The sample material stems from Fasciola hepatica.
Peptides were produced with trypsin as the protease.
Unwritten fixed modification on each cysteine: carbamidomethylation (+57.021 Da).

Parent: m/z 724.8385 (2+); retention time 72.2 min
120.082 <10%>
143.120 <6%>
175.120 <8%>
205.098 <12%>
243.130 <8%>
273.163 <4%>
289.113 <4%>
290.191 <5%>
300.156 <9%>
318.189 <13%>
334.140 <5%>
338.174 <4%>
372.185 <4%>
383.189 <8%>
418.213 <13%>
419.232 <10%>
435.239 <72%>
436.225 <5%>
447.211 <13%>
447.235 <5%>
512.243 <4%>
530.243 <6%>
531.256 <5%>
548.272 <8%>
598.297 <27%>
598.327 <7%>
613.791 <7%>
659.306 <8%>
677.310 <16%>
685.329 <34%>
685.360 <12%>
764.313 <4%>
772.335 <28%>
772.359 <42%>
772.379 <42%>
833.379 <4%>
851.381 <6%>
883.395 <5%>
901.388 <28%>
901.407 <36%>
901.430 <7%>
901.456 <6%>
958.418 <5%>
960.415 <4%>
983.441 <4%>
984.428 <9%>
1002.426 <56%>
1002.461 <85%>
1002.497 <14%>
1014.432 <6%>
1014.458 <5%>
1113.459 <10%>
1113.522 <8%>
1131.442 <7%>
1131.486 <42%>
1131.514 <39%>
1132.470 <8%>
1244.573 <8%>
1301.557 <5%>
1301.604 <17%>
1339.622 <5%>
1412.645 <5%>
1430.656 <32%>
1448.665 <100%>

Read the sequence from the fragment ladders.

The precursor has m/z 724.8385 and charge 2+, which gives a neutral mass of 1447.662 Da.

Stepping through the y ions from the C-terminus, beginning from water plus a proton (19.018):
y1 175.120: +156.102 = R
y3 435.239: +260.119 = a gap, perhaps L/I + M(+15.99), or P + Y
y4 598.297: +163.058 = Y
y5 685.329: +87.032 = S
y6 772.359: +87.030 = S
y7 901.407: +129.048 = E
y8 1002.461: +101.054 = T
y9 1131.486: +129.025 = E
y10 1244.573: +113.087 = L/I
y11 1301.604: +57.031 = G
From: last y ion; to: whole peptide (MH+); difference: 147.07 = F

Starting from a proton (1.007), the b series reads from the N-terminus:
b2 205.098: +204.091 = a gap, perhaps F + G
b? 548.272: +343.174 = unidentified residues
b? 677.310: +129.038 = E
b? 851.381: +174.071 = possibly S + S
b? 1014.432: +163.051 = Y
Interval from the last b ion to the full peptide (MH+ less H2O): 416.23 = unidentified residues

Partial sequence: FGLETESSY<gap 260.119>R. Mass does not tell L from I, so L stands for either.

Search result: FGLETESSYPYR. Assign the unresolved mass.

Gap 260.119 -> PY (260.116)
Its calculated mass is 1447.662 Da, and the precursor gives 1447.662.

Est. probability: 99%
Peak labels:
1448.67: parent
1002.46: y8
435.24: y3
1131.49: y9
772.36: y6
901.41: y7
685.33: y5
598.30: y4
1301.60: y11
677.31: b6
418.21: y3-NH3
205.10: b2
120.08: imm(F)
300.16: int GLE
984.43: y8-H2O
659.31: b6-H2O
175.12: y1
1244.57: y10
548.27: b5
613.79: y10-H2O(2+)
851.38: b8
1014.43: b9
290.19: a3
883.40: y7-H2O
833.38: b8-H2O